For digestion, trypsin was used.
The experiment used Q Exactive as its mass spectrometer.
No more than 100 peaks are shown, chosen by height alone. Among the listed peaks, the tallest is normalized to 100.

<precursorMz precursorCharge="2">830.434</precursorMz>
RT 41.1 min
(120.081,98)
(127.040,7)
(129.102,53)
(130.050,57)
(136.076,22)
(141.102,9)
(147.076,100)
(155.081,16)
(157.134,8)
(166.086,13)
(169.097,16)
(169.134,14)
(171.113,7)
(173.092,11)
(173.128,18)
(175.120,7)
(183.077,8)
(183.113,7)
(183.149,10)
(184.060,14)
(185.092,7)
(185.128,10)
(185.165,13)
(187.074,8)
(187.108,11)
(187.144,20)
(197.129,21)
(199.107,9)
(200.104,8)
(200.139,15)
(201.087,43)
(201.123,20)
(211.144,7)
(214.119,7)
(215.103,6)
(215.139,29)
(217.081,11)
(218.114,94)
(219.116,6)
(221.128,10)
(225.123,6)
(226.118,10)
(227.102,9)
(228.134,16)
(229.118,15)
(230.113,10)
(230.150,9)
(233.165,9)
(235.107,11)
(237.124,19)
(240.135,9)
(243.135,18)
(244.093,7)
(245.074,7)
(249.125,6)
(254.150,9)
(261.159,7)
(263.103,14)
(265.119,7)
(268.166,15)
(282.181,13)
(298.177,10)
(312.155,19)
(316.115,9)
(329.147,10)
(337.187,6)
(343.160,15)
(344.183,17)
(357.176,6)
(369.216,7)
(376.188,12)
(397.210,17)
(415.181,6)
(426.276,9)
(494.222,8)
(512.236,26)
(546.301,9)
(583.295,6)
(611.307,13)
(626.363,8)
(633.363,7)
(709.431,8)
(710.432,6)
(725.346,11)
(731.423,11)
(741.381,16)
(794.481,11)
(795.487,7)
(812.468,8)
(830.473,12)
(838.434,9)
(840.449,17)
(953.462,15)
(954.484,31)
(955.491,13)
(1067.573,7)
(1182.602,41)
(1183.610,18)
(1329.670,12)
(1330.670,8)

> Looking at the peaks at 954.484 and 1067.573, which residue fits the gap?
Between the peaks lies a gap of 113.089, matching leucine or isoleucine (L/I), for which the residue mass is 113.084.

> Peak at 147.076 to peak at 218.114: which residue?
Difference 71.038, in line with alanine (A) (residue mass 71.037).

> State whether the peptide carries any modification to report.
The answer is no.

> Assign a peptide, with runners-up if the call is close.
KTPVAEDVNIDFIAQ (confidence 99%)

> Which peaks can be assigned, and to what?
y1: 147.08
Imm-F: 120.08
y2: 218.11
y1-NH3: 130.05
y2-NH3: 201.09
b11: 1182.60
b9: 954.48
internal PVAED: 512.24
b11 13C: 1183.61
internal PVAE: 397.21
b8: 840.45
b7: 741.38
internal PVA: 268.17
internal NID: 343.16
b9 13C: 955.49
internal PVAEDV: 611.31
internal IDF: 376.19
b12: 1329.67
internal TPV: 298.18
internal DVN: 329.15
b2: 230.15
internal AED: 316.12
b4: 426.28
y2-H2O: 200.10
b12 13C: 1330.67
b10: 1067.57
internal TPVA: 369.22
b11-NH3²⁺: 583.30
y2 13C: 219.12
internal VAED: 415.18

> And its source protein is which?
AAA ATPase (AA0117_g7251, A0A177DV76, Alternaria alternata), residues 681 to 695.

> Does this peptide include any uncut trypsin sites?
1 skipped, after K1.